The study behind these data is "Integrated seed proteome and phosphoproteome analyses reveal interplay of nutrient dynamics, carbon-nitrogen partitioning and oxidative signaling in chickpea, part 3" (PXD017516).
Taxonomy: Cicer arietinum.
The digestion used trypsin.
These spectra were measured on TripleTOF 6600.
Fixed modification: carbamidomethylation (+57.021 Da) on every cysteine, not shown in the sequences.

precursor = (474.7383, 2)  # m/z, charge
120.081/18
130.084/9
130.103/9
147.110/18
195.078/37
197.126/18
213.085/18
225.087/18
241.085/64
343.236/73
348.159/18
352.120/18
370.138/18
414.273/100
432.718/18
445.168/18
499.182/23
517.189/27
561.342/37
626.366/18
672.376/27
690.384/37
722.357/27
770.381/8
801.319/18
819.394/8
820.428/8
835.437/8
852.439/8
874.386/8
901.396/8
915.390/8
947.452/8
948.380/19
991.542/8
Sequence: EEEFAPVK
Posterior probability: 99%
Theoretical neutral mass: 947.4600 Da
Protein: UDP-N-acetylglucosamine diphosphorylase 1-like (LOC101512555, A0A3Q7XCG7)
Protein positions: 410-417
Species: Cicer arietinum
Measured neutral mass: 947.462 Da
Identified fragments:
120.081/18 = imm(F)
130.084/9 = n/a
130.103/9 = n/a
147.110/18 = n/a
195.078/37 = n/a
197.126/18 = n/a
213.085/18 = n/a
225.087/18 = n/a
241.085/64 = b2-H2O
343.236/73 = y3
348.159/18 = internal-EFA
352.120/18 = n/a
370.138/18 = n/a
414.273/100 = y4
432.718/18 = n/a
445.168/18 = n/a
499.182/23 = n/a
517.189/27 = n/a
561.342/37 = y5
626.366/18 = n/a
672.376/27 = y6-H2O
690.384/37 = y6
722.357/27 = n/a
770.381/8 = n/a
801.319/18 = n/a
819.394/8 = n/a
820.428/8 = n/a
835.437/8 = n/a
852.439/8 = n/a
874.386/8 = n/a
901.396/8 = n/a
915.390/8 = n/a
947.452/8 = n/a
948.380/19 = n/a
991.542/8 = n/a